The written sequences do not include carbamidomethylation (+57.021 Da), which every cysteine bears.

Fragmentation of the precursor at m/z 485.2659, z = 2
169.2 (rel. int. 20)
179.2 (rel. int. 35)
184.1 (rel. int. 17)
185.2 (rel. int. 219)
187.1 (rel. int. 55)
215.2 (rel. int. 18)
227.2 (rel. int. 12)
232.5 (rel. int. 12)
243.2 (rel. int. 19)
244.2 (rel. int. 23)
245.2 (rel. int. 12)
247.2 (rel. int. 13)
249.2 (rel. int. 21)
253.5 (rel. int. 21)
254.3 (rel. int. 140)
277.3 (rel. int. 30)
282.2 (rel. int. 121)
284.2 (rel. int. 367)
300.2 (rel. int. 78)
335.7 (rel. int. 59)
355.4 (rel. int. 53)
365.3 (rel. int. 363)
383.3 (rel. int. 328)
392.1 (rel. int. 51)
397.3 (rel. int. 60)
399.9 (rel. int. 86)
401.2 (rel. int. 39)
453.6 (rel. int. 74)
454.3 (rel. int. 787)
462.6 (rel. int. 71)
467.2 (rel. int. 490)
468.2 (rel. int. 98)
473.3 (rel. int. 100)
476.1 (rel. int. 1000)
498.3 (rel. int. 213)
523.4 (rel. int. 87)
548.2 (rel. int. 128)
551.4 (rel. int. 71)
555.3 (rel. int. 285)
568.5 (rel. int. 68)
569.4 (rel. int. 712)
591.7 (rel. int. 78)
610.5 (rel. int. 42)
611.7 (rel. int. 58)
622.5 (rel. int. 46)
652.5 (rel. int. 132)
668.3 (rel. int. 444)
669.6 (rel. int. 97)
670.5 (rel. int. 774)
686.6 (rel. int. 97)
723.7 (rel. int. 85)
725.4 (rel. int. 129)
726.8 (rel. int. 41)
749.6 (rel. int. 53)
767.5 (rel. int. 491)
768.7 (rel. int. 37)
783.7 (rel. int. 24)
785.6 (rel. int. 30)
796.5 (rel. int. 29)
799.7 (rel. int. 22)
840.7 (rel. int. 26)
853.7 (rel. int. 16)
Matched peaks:
  185.2 y1 +R(+10)
  284.2 y2 +V
  397.3 y3 +L
  454.3 y4 +G
  569.4 y5 +D
  670.5 y6 +T
  335.7 y6^2+
  783.7 y7 +I
  187.1 b2 +EG
  300.2 b3 +I
  401.2 b4 +T
  785.6 b8
  551.4 y5-18
  652.5 y6-18
  169.2 b2-18
  282.2 b3-18
  498.3 b5-18
  555.3 b6-18
  668.3 b7-18
  767.5 b8-18
  383.3 b4-18 or y7-18^2+
  476.1 precursor-18^2+
Peptide matches:
1. EGITDGLVR(+10) - near certain, 99%
PTMs: a heavy SILAC label on R9
Calculated monoisotopic mass: 968.5166 Da
Share of listed intensity explained: 69%
Backbone bonds with an ion: 7 of 8
Protein match: Cystathionine gamma-synthase (metB, A0A0H3K724)
Residues: 350-358
Precursor neutral mass: 968.517 Da
Order not fixed by the main ion series: E1-G2

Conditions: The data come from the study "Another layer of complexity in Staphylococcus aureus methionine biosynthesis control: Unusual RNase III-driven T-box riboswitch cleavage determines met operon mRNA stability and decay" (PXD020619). This one is from Staphylococcus aureus subsp. aureus str. Newman. Recorded for this sample: strain: Newman; material: cells; medium: chemically defined medium without methionine; treatment: methionine addition after methionine deprivation; dose: 10 mM methionine. Digestion protease: trypsin. Fragment m/z values are accurate only to about 0.5.